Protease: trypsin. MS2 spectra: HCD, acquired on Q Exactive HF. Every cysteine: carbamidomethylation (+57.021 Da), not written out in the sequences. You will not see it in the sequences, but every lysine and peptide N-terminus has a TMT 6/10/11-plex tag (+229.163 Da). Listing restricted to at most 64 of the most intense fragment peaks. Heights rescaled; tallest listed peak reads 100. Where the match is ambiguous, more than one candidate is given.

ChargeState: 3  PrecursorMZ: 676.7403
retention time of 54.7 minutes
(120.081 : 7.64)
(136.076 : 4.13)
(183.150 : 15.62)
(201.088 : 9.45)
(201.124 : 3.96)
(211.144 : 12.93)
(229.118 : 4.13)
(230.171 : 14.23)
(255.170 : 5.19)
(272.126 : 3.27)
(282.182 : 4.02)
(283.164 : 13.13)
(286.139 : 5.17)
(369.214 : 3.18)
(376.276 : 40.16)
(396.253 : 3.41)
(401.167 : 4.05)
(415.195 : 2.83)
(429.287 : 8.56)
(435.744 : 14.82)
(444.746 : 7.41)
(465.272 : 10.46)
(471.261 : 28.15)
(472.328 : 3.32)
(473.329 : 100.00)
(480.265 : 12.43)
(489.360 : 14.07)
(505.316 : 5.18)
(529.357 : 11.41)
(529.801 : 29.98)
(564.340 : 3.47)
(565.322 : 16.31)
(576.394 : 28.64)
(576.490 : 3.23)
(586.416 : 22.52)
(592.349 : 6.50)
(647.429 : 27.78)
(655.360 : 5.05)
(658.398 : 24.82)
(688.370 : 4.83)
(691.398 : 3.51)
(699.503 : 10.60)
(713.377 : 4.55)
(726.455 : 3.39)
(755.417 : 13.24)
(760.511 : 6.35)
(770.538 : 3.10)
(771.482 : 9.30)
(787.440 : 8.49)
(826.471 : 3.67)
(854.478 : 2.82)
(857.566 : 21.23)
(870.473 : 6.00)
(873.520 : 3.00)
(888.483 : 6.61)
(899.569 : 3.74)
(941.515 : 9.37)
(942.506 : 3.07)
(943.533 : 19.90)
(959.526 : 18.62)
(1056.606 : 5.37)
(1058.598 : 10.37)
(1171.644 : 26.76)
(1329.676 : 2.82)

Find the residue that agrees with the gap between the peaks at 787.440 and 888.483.
Measured gap 101.043 versus residue mass 101.048: a match to threonine (T).

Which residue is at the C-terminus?
Lysine (K).

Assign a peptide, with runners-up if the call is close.
1. DITEVTAVAEAILPK	0.99

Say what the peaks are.
230.17 is whole tag | 272.13 is int AEA | 376.28 is y1 | 473.33 is y2 | 586.42 is y3 | 688.37 is b4 | 699.50 is y4 | 770.54 is y5 | 787.44 is b5 | 870.47 is b6-18 | 888.48 is b6 | 899.57 is y6 | 941.52 is b7-18 | 959.53 is b7 | 1058.60 is b8

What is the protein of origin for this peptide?
E1A-binding protein p400 (Ep400, A0A0G2JU09), residues 1055 to 1069.

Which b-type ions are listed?
b4, b5, b6, b7 and b8.

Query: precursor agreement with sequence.
Taking 676.7379 as the calculated m/z, the error equals +3.5 ppm.

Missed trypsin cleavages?
No site was missed.